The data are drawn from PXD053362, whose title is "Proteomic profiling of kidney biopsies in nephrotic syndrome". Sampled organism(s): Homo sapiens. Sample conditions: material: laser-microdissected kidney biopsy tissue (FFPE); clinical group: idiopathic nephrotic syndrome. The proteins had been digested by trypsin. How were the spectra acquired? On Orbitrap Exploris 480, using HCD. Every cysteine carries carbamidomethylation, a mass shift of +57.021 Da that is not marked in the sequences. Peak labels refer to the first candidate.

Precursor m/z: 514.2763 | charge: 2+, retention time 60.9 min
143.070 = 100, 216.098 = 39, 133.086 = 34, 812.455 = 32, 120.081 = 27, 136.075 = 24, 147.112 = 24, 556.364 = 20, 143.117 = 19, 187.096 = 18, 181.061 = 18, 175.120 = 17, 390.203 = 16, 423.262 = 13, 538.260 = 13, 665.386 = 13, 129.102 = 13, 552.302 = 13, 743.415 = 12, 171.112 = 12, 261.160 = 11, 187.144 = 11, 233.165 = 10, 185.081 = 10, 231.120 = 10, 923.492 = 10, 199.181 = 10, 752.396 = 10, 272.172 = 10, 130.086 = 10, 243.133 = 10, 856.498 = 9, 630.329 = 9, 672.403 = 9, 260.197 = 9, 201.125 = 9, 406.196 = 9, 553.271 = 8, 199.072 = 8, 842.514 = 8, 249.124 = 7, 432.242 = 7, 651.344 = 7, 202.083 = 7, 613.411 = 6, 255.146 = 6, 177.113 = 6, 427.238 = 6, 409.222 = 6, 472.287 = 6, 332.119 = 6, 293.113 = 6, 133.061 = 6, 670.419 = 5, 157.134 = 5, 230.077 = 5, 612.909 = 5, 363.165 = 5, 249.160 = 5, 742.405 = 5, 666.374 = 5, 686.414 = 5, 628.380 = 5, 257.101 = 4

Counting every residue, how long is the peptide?
A total of 8 residues.

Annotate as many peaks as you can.
147.112 = y(1) +K | 260.197 = y(2) +L | 423.262 = y(3) +Y | 552.302 = y(4) +E | 665.386 = y(5) +L | 812.455 = y(6) +F | 216.098 = b(2) +SQ | 363.165 = b(3) +F | 129.102 = y(1)-H2O | 130.086 = y(1)-NH3 | 923.492 = y(7)-NH3 | 199.072 = b(2)-NH3 | 390.203 = int. FLE | 406.196 = int. LEY | 120.081 = immonium F | 136.075 = immonium Y

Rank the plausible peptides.
SQFLEYLK (prob. 99%)

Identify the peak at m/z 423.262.
What appears at m/z 423.262 is y(3), namely the last 3 residues (YLK), charge 1+.